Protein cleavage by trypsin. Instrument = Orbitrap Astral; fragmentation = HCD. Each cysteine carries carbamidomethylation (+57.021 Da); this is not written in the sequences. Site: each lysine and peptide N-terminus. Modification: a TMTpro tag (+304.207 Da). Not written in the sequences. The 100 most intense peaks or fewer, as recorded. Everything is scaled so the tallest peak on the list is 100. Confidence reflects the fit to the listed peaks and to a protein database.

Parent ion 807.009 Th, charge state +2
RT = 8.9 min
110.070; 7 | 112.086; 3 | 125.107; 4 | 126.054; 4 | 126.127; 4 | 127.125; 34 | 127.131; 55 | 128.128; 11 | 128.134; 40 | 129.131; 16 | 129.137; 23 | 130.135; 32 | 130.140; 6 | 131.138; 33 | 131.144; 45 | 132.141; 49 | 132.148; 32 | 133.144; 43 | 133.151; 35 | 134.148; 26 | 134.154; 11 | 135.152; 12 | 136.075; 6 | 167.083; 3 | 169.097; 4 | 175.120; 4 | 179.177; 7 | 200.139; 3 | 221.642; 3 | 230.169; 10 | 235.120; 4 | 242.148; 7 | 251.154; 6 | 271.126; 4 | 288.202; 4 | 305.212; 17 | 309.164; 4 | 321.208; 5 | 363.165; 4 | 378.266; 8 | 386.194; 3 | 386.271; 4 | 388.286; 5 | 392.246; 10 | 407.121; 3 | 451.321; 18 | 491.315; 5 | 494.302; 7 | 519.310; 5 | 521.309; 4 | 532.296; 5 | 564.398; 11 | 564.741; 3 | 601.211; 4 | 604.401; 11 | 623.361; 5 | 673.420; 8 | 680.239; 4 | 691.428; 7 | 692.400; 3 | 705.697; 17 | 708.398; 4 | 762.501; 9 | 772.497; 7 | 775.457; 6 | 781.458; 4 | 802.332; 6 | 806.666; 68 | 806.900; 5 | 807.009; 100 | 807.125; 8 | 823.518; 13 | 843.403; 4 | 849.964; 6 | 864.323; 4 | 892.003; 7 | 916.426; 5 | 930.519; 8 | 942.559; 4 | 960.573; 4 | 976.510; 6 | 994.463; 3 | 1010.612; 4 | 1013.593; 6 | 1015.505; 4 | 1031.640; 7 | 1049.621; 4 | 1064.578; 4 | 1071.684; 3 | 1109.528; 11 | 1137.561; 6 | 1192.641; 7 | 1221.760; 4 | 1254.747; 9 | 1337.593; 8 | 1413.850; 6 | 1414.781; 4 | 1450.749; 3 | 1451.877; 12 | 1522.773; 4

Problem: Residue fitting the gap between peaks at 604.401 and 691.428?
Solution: The two peaks differ by 87.027; this matches serine (S), residue mass 87.032.

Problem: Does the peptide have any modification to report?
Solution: The answer is no.

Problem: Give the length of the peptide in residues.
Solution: The peptide is 10 residues long.

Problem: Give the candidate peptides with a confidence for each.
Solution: SVISVTSALK
Confidence: 0.99

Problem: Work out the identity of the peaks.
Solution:
126.127 → tag reporter
127.125 → tag reporter
127.131 → tag reporter
128.128 → tag reporter
128.134 → tag reporter
129.131 → tag reporter
129.137 → tag reporter
130.135 → tag reporter
130.140 → tag reporter
131.138 → tag reporter
131.144 → tag reporter
132.141 → tag reporter
132.148 → tag reporter
133.144 → tag reporter
133.151 → tag reporter
134.148 → tag reporter
134.154 → tag reporter
135.152 → tag reporter
305.212 → cleaved tag
392.246 → b1
451.321 → y1
491.315 → b2
564.398 → y2
604.401 → b3
673.420 → b4-H2O
691.428 → b4
772.497 → b5-H2O
807.009 → parent 2+
823.518 → y5
960.573 → b7-H2O
1049.621 → b8
1221.760 → y9

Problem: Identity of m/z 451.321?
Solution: The peak at m/z 451.321 comes from y1, that is, the last residue (K), charge 1+.

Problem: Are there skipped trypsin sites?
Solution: None.